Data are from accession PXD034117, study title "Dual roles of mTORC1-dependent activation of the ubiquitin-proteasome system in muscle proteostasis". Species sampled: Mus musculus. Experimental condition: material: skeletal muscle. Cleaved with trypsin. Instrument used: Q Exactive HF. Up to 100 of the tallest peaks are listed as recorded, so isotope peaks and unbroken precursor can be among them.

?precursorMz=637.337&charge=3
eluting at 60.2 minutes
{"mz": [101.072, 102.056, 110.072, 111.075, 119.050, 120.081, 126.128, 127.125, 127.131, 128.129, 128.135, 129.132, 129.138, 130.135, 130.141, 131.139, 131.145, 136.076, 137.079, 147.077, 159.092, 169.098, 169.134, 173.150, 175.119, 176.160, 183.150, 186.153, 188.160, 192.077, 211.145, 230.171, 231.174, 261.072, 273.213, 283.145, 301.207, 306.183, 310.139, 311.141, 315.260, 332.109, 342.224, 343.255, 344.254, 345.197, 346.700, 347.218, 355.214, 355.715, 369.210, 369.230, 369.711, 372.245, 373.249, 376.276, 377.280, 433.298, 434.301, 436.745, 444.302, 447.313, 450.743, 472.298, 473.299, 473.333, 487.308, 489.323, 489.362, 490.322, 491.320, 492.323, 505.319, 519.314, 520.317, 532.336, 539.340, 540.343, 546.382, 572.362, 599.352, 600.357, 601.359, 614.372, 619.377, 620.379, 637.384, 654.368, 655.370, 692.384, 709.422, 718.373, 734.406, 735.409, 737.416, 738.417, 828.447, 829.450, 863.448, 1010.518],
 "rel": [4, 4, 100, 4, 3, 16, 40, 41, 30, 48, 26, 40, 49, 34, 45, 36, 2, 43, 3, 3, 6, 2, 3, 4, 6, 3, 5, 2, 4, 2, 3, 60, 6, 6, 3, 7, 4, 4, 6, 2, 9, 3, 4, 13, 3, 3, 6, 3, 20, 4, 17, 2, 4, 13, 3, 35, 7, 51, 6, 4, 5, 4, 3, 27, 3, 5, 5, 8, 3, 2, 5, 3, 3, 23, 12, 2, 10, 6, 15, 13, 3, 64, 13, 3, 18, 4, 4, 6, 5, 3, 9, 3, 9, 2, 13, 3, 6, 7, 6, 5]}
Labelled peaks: {"101.072": "immonium Q", "102.056": "immonium E", "110.072": "immonium H", "111.075": "immonium H 13C", "120.081": "immonium F", "126.128": "tag reporter", "127.125": "tag reporter", "127.131": "tag reporter", "128.129": "tag reporter", "128.135": "tag reporter", "129.132": "tag reporter", "129.138": "tag reporter", "130.135": "tag reporter", "130.141": "tag reporter", "131.139": "tag reporter", "131.145": "tag reporter", "136.076": "immonium Y", "137.079": "immonium Y 13C", "159.092": "immonium W", "230.171": "intact tag", "231.174": "intact tag 13C", "283.145": "YF-28 internal", "311.141": "YF internal", "315.260": "a1", "343.255": "b1", "369.210": "b4(2+)", "369.711": "b4(2+) 13C", "376.276": "y1", "377.280": "y1 13C", "433.298": "y2", "434.301": "y2 13C", "444.302": "a2", "450.743": "b5(2+)", "472.298": "b2", "473.299": "b2 13C", "572.362": "a3", "600.357": "b3", "601.359": "b3 13C", "619.377": "y3", "620.379": "y3 13C", "709.422": "a4", "734.406": "y4", "735.409": "y4 13C", "737.416": "b4", "738.417": "b4 13C", "863.448": "y5", "1010.518": "y6"}
Ranking: {"[+229.1629]-IEQHYFEDWGK[+229.1629]": "99%"}
Modifications: a TMT 6/10/11-plex tag on the N-terminus and a TMT 6/10/11-plex tag on K11
Chemical formula: C84[13C]8H130N18[15N]2O24
Bonds covered: 10 of 10
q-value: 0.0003
Protein: Metaxin-2 (Mtx2, O88441)
Position in protein: 249-259
Taxon: Mus musculus
Measured neutral mass: 1908.989 Da
Residues the ladder does not order: none